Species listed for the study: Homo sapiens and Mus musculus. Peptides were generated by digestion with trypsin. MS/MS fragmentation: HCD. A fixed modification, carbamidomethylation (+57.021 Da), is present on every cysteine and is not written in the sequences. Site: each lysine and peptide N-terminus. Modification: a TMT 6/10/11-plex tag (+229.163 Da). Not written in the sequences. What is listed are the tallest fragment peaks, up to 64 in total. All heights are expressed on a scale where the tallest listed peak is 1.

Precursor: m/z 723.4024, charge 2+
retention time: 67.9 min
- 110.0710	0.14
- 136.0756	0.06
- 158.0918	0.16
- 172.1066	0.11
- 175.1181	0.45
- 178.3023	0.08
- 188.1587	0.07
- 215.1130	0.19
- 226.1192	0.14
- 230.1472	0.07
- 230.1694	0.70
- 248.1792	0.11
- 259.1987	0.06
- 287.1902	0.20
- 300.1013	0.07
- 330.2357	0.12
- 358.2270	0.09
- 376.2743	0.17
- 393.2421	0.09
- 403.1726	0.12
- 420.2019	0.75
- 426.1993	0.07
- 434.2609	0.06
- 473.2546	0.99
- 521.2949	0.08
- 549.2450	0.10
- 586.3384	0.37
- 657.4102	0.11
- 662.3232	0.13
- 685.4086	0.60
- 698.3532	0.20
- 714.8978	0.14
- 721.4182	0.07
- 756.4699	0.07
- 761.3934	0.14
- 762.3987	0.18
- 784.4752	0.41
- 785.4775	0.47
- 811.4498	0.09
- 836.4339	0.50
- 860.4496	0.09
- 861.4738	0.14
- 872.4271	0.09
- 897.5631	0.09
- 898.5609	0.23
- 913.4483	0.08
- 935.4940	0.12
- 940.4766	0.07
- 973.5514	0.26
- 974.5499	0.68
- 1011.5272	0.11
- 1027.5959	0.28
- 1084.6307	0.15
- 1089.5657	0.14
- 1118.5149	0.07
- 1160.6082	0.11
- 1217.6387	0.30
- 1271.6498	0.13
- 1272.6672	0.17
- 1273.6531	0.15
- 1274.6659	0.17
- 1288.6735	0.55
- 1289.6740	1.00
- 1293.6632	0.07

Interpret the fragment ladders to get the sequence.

The precursor's neutral mass is 1444.790 Da, given m/z 723.4024 and charge 2+.

y series read C-terminus first; origin at water plus a proton (19.018):
y1 175.1181: +156.1003 = R
y? 420.2019: +245.0838 = a mass that would fit M + N
y? 549.2450: +129.0431 = E
y? 662.3232: +113.0782 = L/I
y? 761.3934: +99.0702 = V
y? 860.4496: +99.0562 = V
y? 973.5514: +113.1018 = L/I
Spacing between the final y ion and MH+: 472.25 = a mass that would fit D + Q, or E + N, or G + W, after taking off the terminal +229.16

From the N-terminus, the b series, with one proton (1.007) as its origin:
b1 287.1902: +286.1829 = G with the terminal +229.16
b2 358.2270: +71.0368 = A
b3 473.2546: +115.0276 = D
b4 586.3384: +113.0838 = L/I
b5 685.4086: +99.0702 = V
b6 784.4752: +99.0666 = V
b7 897.5631: +113.0879 = L/I

Partial sequence: GADLVVLE(245.0838 Da)R. Any L could be I.

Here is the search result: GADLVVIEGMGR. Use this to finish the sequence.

245.0838 Da is GMG, whose residues add up to 245.083.
Whole peptide: calculated 1444.791 Da, measured 1444.790.

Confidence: 99%
Marked peaks:
| m/z | ion |
|---|---|
| 473.2546 | b3 |
| 420.2019 | y4 |
| 230.1694 | whole tag |
| 685.4086 | b5 |
| 175.1181 | y1 |
| 784.4752 | b6 |
| 586.3384 | b4 |
| 973.5514 | y9 |
| 287.1902 | b1 |
| 215.1130 | y2-NH3 |
| 158.0918 | y1-NH3 |
| 714.8978 | p-NH3 2+ |
| 761.3934 | y7 |
| 662.3232 | y6 |
| 330.2357 | a2 |
| 403.1726 | y4-NH3 |
| 657.4102 | a5 |
| 549.2450 | y5 |
| 897.5631 | b7 |
| 358.2270 | b2 |
| 860.4496 | y8 |
| 259.1987 | a1 |
Further peaks fit a co-eluting peptide: GFSLSDVPQAEISGEHLR (3+, m/z 724.38): b2 434.2609, b3 521.2949, y6 698.3532, b6 836.4339, y8 940.4766, b9 1160.6082